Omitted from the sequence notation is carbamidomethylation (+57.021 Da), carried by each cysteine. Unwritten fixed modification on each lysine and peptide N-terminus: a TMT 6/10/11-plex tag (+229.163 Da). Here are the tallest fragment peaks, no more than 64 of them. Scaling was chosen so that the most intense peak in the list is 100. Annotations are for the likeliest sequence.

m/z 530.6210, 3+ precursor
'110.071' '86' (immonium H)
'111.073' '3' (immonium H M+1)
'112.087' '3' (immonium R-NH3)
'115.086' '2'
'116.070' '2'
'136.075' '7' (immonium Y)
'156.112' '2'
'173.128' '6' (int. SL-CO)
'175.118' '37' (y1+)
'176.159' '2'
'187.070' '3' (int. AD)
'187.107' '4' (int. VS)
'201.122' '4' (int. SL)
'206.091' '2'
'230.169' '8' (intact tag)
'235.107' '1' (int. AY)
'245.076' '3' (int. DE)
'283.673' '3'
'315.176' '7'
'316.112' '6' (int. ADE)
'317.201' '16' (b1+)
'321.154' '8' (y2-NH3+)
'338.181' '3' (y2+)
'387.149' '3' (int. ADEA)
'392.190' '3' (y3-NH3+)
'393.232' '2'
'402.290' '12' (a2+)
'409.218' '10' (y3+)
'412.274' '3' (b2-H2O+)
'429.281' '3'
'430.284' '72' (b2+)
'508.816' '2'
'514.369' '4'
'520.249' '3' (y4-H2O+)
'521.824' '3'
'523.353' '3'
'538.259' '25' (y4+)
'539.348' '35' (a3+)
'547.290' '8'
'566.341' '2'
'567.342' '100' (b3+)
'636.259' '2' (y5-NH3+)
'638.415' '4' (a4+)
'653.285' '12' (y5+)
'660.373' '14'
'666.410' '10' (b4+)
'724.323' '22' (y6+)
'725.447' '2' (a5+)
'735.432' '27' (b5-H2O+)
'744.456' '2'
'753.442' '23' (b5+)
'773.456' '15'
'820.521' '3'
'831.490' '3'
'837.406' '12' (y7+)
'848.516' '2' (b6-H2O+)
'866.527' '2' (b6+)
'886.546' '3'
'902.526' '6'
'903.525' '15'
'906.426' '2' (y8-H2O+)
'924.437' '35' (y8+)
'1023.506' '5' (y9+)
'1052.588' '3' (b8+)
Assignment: SLHVSLADEAYR
Estimated probability: 99%
Runners-up: n/a
Mods: only the fixed ones | Molecular formula: C67[13C]4H113N18[15N]O22 | Error: -0.0 ppm | Explained intensity: 86% | Backbone bonds with an ion: 11 of 11 | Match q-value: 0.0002 | Residues whose order the peaks leave open: none

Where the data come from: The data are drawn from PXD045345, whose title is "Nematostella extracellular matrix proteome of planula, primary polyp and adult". Source organism: Nematostella vectensis. Conditions of this sample: material: decellularized mesoglea (extracellular matrix). Enzyme used for proteolysis: trypsin. Instrument of acquisition: Q Exactive.